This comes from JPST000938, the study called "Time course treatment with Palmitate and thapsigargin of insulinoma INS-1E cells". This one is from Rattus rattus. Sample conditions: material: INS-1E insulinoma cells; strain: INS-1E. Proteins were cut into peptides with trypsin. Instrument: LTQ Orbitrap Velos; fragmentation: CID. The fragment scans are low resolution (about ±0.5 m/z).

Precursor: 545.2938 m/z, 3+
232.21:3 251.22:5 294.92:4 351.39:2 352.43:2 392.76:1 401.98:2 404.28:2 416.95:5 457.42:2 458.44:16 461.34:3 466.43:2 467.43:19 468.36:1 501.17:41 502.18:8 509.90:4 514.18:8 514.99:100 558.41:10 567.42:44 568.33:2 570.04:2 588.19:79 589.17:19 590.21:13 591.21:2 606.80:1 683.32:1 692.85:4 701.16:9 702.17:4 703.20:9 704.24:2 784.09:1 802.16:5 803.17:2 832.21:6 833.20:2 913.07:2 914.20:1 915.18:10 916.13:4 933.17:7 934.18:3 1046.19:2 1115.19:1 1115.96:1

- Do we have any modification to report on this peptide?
  Yes. Reportable: an iTRAQ 8-plex tag on the N-terminus.

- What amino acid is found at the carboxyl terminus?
  R, arginine.

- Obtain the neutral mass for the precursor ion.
  Applying (m/z − 1.00728) × 3 yields 1632.860 Da.

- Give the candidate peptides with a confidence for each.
  - [iTRAQ8plex]-GVEIETISPGDGR (0.99)

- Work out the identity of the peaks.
  y5 (501.17) | y5^2 (251.22) | y6 (588.19) | y7 (701.16) | y8 (802.16) | b2 (461.34) | b4 (703.20) | b5 (832.21) | b6 (933.17) | b6^2 (467.43) | b8^2 (567.42) | b7-H2O^2 (514.99) | b8-H2O^2 (558.41) | b11-H2O^2 (692.85) | y10-NH3^2 or y10-H2O^2 (514.18) | y5 iso1 (502.18) | y6 iso1 (589.17) | y7 iso1 (702.17) | b4 iso1 (704.24) | y8 iso1 (803.17) | b5 iso1 (833.20) | b6 iso1 (934.18)

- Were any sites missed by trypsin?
  There are none.

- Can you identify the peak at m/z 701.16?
  Identity of m/z 701.16: y7 - the last 7 residues (ISPGDGR), charge 1+.

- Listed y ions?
  y5, y6, y7 and y8.

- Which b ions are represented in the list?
  b2, b4, b5, b6 and b8.